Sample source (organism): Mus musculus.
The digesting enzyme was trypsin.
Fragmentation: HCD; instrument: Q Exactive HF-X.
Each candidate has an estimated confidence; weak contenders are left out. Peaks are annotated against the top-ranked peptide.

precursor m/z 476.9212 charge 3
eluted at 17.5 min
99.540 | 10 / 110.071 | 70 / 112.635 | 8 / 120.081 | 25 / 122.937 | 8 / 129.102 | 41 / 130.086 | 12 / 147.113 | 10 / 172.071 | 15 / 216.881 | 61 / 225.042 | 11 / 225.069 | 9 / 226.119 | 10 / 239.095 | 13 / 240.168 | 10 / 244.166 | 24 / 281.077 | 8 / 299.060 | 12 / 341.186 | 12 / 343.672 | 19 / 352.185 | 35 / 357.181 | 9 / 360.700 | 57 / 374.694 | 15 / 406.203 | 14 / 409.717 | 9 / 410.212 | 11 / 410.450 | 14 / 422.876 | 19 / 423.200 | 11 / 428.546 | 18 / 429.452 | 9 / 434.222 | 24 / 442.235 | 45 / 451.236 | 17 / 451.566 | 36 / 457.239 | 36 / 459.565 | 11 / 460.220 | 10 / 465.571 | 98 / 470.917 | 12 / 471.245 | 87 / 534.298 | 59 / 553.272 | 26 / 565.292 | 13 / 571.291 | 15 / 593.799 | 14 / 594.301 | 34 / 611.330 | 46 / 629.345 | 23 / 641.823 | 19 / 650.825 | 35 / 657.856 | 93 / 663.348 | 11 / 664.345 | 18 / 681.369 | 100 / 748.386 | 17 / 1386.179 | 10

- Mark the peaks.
  y6 at 681.37; y12++ at 657.86; precursor-NH3+++ at 471.25; imm. H at 110.07; y5 at 534.30; b6 at 611.33; y1-H2O at 129.10; b6-NH3 at 594.30; imm. F at 120.08; y11++ at 629.35; b12++ at 641.82; y6-NH3 at 664.35; b7 at 748.39; b2 at 172.07; b7++ at 374.69; y1-NH3 at 130.09; y6++ at 341.19; precursor-H2O+++ at 470.92; b4-NH3 at 410.21; y1 at 147.11; y7++ at 409.72

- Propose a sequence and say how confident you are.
  NGVRPSHFSRGSK, confident, 99%

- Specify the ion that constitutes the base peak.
  The m/z 681.369 peak is y6, meaning the last 6 residues (FSRGSK), charge 1+.

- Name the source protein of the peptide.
  Small ribosomal subunit protein eS19 (Rps19, Q9CZX8), residues 85 to 97.

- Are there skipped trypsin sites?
  The sequence shows 1: after R10.

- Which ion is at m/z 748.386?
  m/z 748.386 is labelled b7, which refers to the first 7 residues (NGVRPSH), charge 1+.